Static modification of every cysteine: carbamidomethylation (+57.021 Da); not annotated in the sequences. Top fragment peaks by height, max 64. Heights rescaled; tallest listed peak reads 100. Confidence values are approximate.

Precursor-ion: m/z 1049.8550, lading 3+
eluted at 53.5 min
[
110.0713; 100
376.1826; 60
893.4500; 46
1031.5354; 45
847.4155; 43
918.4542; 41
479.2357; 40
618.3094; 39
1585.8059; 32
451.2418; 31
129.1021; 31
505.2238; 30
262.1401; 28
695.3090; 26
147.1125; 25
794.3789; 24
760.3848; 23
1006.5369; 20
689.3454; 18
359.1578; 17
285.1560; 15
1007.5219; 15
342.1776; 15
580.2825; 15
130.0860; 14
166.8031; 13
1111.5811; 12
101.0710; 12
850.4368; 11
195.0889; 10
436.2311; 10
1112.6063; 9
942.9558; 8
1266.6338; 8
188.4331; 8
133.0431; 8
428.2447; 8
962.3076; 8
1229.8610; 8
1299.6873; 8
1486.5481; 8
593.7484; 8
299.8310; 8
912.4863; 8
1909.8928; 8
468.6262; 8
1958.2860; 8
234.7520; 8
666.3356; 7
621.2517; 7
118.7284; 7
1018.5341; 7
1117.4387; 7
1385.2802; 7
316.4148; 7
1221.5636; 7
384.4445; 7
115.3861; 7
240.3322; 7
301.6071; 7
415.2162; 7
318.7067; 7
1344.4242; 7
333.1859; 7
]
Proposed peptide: [Carbamyl]-LQGHTDVVISTACHPTENIIASAALENDK
Confidence: 99%
Could also be: none
Modified residues: carbamylation on the N-terminus
Formula: C132H215N39O48S
Taxon: Homo sapiens
Measured neutral mass: 3146.543 Da
What each peak is: 147.1125: y1 +K; 262.1401: y2 +D; 376.1826: y3 +N; 505.2238: y4 +E; 618.3094: y5 +L; 689.3454: y6 +A; 760.3848: y7 +A; 847.4155: y8 +S; 918.4542: y9 +A; 1031.5354: y10 +I; 1585.8059: y15; 285.1560: b2 +[Carbamyl]-LQ; 342.1776: b3 +G; 479.2357: b4 +H; 580.2825: b5 +T; 695.3090: b6 +D; 794.3789: b7 +V; 893.4500: b8 +V; 1006.5369: b9 +I; 130.0860: y1-17; 359.1578: y3-17; 129.1021: a1; 451.2418: a4; 195.0889: int(GH); 415.2162: int(TDVV); 101.0710: Imm-Q; 110.0713: Imm-H; 133.0431: Imm-C(cam)

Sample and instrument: The sample was prepared from Homo sapiens. Recorded for this sample: clinical group: histologically normal; time: adult; material: CD4+ T cells; extract: basic reversed-phase peptide fractionation; method: basic reversed-phase fractionation, LTQ Orbitrap Velos; fraction: 10. Protein digestion was performed with trypsin. For these spectra the fragmentation method was HCD.